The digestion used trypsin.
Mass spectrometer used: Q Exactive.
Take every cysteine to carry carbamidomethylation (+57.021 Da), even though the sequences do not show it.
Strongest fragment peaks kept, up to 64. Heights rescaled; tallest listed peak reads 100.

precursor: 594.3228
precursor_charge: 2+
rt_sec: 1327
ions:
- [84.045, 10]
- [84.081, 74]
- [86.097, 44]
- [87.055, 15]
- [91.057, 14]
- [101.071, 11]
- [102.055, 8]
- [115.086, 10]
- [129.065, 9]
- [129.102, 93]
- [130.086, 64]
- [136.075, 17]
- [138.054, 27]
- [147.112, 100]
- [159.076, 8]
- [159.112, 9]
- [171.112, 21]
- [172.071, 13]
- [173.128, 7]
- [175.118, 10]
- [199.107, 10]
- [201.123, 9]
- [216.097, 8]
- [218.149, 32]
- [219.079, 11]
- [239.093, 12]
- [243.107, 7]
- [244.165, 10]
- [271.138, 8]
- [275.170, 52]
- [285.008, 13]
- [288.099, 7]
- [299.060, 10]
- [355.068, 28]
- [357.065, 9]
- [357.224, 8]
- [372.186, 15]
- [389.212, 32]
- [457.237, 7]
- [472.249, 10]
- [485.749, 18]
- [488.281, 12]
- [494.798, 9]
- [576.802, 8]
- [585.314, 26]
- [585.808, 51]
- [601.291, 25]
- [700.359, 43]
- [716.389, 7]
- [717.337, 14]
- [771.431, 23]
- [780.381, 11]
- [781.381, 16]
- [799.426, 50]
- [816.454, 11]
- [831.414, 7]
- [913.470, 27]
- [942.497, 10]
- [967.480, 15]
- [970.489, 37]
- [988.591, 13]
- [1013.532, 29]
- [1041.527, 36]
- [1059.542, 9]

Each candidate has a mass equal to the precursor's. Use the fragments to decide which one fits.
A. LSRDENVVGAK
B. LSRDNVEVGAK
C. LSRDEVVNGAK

Candidate C, LSRDEVVNGAK. Matched b and y ions: 14 for A, 13 for B and 18 for C.

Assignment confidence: 0.99
Labelled peaks:
84.045 → immonium E-18
84.081 → immonium K-17
86.097 → immonium L/I
87.055 → immonium N
101.071 → internal GA-28
102.055 → immonium E
129.065 → internal GA
129.102 → y1-18
130.086 → y1-17
147.112 → y1
172.071 → internal NG
173.128 → a2
201.123 → b2
218.149 → y2
243.107 → internal NGA
271.138 → internal VNG
275.170 → y3
357.224 → b3
372.186 → y4-17
389.212 → y4
457.237 → b8^2
472.249 → b4
485.749 → b9^2
488.281 → y5
585.314 → prec-18^2
585.808 → prec-17^2
601.291 → b5
700.359 → b6
716.389 → y7
771.431 → a7
799.426 → b7
831.414 → y8
913.470 → b8
942.497 → a9
970.489 → b9
1013.532 → a10
1041.527 → b10